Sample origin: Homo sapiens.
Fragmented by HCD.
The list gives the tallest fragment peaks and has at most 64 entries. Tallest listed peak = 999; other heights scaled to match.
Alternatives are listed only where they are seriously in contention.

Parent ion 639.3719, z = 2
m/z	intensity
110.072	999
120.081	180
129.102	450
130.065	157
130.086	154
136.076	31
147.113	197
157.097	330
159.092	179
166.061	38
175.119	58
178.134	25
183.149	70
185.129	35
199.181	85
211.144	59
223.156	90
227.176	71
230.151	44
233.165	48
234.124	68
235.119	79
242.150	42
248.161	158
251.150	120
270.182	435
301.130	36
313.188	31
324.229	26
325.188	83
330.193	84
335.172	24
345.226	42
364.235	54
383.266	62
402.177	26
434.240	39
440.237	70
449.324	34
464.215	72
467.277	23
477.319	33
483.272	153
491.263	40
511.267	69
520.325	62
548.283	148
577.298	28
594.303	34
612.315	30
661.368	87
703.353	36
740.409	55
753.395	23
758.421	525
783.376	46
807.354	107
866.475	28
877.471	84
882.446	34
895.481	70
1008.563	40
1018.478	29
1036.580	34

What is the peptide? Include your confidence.
(+43.01)-LLLHPLGGWTK - very high, 99%

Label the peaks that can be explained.
110.072: immonium H
129.102: a1
130.086: y1-NH3
147.113: y1
157.097: b1
159.092: immonium W
183.149: int(PL-CO)
199.181: int(LL-CO)
211.144: int(PL)
223.156: int(LH-CO)
227.176: int(LL)
230.151: y2-H2O
235.119: int(HP)
248.161: y2
251.150: int(LH)
270.182: b2
301.130: int(GGW)
325.188: int(PLGG)
364.235: int(LLH)
383.266: b3
402.177: int(GGWT)
434.240: y3
491.263: y4
511.267: int(PLGGW)
520.325: b4
548.283: y5
612.315: int(PLGGWT)
661.368: y6
740.409: y7-H2O
758.421: y7
877.471: y8-H2O
895.481: y8
1008.563: y9

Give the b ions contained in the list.
b1, b2, b3 and b4.